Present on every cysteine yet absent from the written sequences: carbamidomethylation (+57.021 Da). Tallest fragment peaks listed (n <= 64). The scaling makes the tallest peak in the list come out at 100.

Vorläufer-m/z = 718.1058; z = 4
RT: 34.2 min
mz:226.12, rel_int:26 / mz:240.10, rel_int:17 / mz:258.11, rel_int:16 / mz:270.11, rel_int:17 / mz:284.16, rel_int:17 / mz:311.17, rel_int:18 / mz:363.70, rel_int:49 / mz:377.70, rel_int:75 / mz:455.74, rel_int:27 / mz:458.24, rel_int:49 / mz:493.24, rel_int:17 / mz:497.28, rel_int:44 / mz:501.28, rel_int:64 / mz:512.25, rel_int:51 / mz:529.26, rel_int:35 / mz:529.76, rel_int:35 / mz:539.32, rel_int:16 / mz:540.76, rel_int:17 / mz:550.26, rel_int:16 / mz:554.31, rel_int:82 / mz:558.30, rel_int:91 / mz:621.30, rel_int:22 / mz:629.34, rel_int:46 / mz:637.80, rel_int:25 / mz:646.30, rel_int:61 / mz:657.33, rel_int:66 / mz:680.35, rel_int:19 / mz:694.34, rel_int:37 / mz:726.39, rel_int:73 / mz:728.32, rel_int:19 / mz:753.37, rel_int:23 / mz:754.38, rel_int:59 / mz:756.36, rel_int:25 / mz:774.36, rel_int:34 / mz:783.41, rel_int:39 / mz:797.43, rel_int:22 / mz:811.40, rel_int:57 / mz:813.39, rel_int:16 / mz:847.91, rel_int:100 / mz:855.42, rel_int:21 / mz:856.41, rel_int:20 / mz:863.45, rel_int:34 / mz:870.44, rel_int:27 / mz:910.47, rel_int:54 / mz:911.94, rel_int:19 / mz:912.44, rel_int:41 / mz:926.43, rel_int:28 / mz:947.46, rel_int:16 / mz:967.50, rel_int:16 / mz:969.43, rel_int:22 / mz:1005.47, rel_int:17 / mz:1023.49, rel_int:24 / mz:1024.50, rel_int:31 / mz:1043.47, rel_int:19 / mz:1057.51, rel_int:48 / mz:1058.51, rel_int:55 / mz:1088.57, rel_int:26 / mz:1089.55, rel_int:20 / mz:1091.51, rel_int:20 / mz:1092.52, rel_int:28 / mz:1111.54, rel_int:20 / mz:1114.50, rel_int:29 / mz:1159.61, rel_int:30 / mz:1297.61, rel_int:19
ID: GLTGPIGPP[Oxidation]GP[Oxidation]AGAPGDKGESGPSGPAGPTGAR, probability 0.20 / GLTGPIGP[Oxidation]P[Oxidation]GPAGAPGDKGESGPSGPAGPTGAR, probability 0.10 / something else, probability 0.70
Assigned peaks under the best match:
226.12 → internal GAP
270.11 → internal PGD
311.17 → b4-H2O
363.70 → y8++
501.28 → y5
539.32 → b6
558.30 → y6
629.34 → y7
726.39 → y8
783.41 → y9
847.91 → y19++
863.45 → b10
870.44 → y10
911.94 → y21++
912.44 → y21++ M+1
947.46 → y22++
967.50 → y11
1023.49 → y24-H2O++
1111.54 → y13
1297.61 → y15

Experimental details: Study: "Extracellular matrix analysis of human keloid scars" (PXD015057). Material from Homo sapiens was analysed. Recorded for this sample: material: dermis (de-epithelialized skin); extract: 4 M guanidine hydrochloride (integral ECM fraction). Cleavage enzyme: trypsin. MS/MS acquired on Q Exactive.